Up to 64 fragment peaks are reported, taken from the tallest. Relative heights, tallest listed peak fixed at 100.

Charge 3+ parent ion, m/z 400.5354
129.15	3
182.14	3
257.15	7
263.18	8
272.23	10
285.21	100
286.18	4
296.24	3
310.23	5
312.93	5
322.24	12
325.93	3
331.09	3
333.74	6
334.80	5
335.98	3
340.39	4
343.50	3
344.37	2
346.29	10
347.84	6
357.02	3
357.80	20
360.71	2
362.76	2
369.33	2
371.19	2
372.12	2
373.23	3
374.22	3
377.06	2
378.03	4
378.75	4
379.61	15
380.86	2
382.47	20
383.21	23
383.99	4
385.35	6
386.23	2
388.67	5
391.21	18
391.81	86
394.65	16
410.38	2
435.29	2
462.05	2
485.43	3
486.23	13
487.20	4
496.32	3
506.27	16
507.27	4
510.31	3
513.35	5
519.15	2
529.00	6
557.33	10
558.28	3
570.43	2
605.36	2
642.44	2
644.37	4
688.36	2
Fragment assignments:
ion	m/z
a1	129.15
y1	182.14
y5(2+)	322.24
y6(2+)	357.80
b7(2+)	383.21
prec-H2O(3+)	394.65
y3	435.29
b4	486.23
b4 M+1	487.20
y4	506.27
y4 M+1	507.27
b5	557.33
b5 M+1	558.28
Proposed sequence: REAEAHARPY, almost certain, 99%
Modified residues: none
Mass error: +0.0 ppm
Explained intensity: 24%
Bond coverage: 5 of 9
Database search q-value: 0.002
From protein: Complement factor D (CFD, P00746)
Location: 30-39
Taxon: Homo sapiens
Termini: one end was not made by the enzyme
Order taken from the database: R1-E4, R8-P9

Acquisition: This one is from Homo sapiens. Recorded for this sample: method: Orbitrap Fusion Lumos, chymotrypsin digest, CID. Digested with chymotrypsin. The data were collected using CID fragmentation. Fragment m/z values are accurate only to about 0.5.